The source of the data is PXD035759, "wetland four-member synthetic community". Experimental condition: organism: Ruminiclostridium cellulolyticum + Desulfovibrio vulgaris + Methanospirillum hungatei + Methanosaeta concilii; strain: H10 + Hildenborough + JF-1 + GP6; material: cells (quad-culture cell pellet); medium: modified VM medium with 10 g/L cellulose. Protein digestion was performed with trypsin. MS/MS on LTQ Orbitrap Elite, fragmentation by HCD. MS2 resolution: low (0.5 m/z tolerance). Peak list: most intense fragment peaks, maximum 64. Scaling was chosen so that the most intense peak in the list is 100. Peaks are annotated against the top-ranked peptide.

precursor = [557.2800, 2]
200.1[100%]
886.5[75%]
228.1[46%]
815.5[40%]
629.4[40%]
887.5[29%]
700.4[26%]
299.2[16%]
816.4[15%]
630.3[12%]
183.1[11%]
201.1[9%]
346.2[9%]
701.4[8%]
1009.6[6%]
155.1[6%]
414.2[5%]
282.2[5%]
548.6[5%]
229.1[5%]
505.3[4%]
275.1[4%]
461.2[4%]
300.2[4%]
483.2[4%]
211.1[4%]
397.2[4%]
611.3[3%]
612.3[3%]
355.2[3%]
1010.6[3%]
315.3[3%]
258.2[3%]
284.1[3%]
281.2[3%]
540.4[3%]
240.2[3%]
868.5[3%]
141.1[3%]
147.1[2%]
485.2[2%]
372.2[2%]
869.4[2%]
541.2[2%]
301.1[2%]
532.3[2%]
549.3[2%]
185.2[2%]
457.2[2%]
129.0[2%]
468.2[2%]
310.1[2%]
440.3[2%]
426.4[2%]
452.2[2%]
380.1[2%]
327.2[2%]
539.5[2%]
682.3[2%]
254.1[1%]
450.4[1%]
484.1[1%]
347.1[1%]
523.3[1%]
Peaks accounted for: 147.1 is y1 +K, 275.1 is y2 +Q, 346.2 is y3 +A, 461.2 is y4 +D, 629.4 is y6 +PA, 315.3 is y6²⁺, 700.4 is y7 +A, 815.5 is y8 +D, 886.5 is y9 +A, 228.1 is b2 +NL, 299.2 is b3 +A, 414.2 is b4 +D, 485.2 is b5 +A, 258.2 is y2-NH3, 611.3 is y6-H2O, 868.5 is y9-H2O, 211.1 is b2-NH3, 281.2 is b3-H2O, 282.2 is b3-NH3, 397.2 is b4-NH3, 200.1 is a2, 630.3 is y6+i, 701.4 is y7+i, 816.4 is y8+i, 887.5 is y9+i
Peptide candidates:
1) NLADAPADAQK: 99%
Theoretical neutral mass: 1112.5462 Da | Matched intensity: 80% | Cleavages seen: 8 of 10 | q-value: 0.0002 | Source protein: Isoleucine--tRNA ligase (ileS, B8I360) | Position in protein: 872-882 | Taxon: Ruminiclostridium cellulolyticum | Precursor neutral mass: 1112.545 Da | Residues whose order the peaks leave open: N1-L2, P6-A7